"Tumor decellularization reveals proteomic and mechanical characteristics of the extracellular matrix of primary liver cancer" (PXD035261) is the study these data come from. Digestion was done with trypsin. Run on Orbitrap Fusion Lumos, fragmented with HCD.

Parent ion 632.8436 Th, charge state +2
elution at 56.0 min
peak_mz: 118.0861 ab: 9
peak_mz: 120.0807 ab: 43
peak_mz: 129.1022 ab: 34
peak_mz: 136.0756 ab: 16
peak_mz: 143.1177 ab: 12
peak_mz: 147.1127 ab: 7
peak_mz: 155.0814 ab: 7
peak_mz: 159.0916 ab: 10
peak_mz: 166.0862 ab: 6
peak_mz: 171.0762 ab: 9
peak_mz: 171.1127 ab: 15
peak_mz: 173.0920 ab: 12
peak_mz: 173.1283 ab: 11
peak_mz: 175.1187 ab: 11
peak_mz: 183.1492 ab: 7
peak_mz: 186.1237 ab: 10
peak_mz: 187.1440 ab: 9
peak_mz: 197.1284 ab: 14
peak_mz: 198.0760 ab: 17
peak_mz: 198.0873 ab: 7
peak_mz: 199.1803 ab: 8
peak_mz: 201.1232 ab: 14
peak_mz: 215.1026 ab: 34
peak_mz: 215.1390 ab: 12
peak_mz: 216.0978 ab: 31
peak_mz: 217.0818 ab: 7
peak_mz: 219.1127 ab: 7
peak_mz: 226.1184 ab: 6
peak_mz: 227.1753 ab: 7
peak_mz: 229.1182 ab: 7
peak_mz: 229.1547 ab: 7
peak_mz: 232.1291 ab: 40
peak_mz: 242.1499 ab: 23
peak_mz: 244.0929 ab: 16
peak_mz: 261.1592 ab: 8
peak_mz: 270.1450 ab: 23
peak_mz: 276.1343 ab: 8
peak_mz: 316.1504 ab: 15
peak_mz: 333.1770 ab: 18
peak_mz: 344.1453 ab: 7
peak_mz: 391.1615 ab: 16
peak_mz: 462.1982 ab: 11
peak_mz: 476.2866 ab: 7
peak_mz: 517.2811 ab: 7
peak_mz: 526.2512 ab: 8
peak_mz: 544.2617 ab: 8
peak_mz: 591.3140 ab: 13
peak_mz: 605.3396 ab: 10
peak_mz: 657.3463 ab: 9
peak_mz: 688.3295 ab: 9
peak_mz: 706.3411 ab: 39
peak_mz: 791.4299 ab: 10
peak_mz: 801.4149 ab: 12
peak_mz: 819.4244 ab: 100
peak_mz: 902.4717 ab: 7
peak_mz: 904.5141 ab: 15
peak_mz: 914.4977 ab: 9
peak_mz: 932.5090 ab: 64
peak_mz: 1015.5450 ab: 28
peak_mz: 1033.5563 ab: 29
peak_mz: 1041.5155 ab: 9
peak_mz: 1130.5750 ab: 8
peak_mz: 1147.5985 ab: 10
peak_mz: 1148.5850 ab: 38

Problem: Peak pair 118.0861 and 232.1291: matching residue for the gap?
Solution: The residue matching the gap of 114.0430 is asparagine (N), residue mass 114.0429.

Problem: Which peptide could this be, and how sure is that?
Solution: KFSLDDLLTNV (prob. 0.99)

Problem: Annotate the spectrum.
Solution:
b7 819.4244
b8 932.5090
immonium F 120.0807
y2 232.1291
b6 706.3411
y2-NH3 215.1026
int. TN 216.0978
b9 1033.5563
b9-H2O 1015.5450
y3 333.1770
y3-NH3 316.1504
a8 904.5141
int. SL 201.1232
int. LT-H2O 197.1284
b5 591.3140
b7-H2O 801.4149
int. LT 215.1390
int. SL-CO 173.1283
a7 791.4299
b10 1147.5985
int. LT-CO 187.1440
y6-NH3 657.3463
y1 118.0861
b8-H2O 914.4977
b6-H2O 688.3295
b10-NH3 1130.5750
int. LL-CO 199.1803
b9^2 517.2811
int. LL 227.1753
int. LD 229.1182
int. TN-H2O 198.0873
b4 476.2866
int. LDD 344.1453

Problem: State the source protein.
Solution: Epoxide hydrolase 1 (EPHX1, P07099), residues 348 to 358.

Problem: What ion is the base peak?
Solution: It is b7 at m/z 819.4244: the first 7 residues (KFSLDDL), charge 1+.

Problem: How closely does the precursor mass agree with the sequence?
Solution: The error is +1.2 ppm, given a calculated m/z of 632.8428.

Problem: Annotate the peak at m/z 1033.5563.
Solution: The peak at m/z 1033.5563 is the ion b9, which here means the first 9 residues (KFSLDDLLT), charge 1+.